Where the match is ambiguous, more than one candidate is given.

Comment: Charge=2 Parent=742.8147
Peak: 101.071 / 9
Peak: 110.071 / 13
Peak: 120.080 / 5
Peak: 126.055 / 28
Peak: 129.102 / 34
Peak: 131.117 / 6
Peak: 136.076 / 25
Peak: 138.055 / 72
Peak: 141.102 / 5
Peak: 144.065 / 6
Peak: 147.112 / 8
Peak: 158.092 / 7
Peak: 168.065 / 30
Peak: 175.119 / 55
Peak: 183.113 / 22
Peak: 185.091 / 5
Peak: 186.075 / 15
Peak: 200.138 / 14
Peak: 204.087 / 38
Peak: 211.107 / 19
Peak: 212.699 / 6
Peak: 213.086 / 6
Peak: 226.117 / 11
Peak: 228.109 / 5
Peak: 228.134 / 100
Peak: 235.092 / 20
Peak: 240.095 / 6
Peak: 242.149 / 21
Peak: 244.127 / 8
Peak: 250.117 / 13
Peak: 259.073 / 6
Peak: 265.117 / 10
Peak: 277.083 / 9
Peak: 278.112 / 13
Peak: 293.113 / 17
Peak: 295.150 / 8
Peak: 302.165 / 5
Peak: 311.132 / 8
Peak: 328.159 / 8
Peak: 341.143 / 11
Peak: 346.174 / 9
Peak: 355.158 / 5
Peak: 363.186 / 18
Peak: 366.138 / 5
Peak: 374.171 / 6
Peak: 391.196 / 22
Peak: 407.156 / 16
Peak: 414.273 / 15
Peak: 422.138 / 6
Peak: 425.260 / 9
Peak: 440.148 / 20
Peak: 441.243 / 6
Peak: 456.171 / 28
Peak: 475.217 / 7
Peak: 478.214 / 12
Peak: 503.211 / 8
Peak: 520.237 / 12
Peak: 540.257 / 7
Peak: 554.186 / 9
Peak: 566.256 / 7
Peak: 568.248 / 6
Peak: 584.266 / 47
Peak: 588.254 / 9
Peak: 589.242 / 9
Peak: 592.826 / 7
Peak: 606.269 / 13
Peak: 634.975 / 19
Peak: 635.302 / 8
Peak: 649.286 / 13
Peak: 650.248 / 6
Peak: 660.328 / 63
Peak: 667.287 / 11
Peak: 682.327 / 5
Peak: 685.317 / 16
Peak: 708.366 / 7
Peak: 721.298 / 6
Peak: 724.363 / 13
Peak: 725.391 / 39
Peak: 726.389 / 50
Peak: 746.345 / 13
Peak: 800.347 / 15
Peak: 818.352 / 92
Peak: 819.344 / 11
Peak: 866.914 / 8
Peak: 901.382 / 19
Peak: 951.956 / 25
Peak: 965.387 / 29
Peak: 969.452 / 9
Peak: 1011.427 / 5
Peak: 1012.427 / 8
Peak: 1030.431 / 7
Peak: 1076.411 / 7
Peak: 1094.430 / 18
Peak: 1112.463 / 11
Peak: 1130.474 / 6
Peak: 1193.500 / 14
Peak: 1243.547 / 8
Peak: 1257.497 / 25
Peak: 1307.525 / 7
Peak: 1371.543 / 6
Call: INYEM(+15.99)PDQDKTD
Certainty: 99%
Modified residues: oxidation on M5; Elemental formula: C61H93N15O26S; Theoretical neutral mass: 1483.6137 Da; Mass error: +0.8 ppm; Bond coverage: 10 of 11; Measured neutral mass: 1483.615 Da; Termini: one end was not made by the enzyme
Peak labels:
101.07 immonium Q
136.08 immonium Y
200.14 a2
211.11 b2-NH3
228.13 b2
235.09 y2
341.14 PDQ internal
363.19 y3
374.17 b3-NH3
391.20 b3
407.16 NYE internal
422.14 YEM(+15.99)-H2O internal
440.15 YEM(+15.99) internal
456.17 PDQD internal
478.21 y4
503.21 b4-NH3
520.24 b4
584.27 PDQDK internal
589.24 y5-NH3
606.27 y5
650.25 b5-NH3
685.32 PDQDKT internal
721.30 y6
800.35 y7-H2O
818.35 y7
965.39 y8
1030.43 y9-CH4SO
1076.41 y9-H2O
1094.43 y9
1193.50 y10-CH4SO
1257.50 y10
1371.54 y11

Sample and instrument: The biological material was derived from Mus musculus. Conditions of this sample: genotype: wild type; material: intestine; extract: integral membrane fraction (carbonate-extracted); time: adult. Digestion enzyme: trypsin.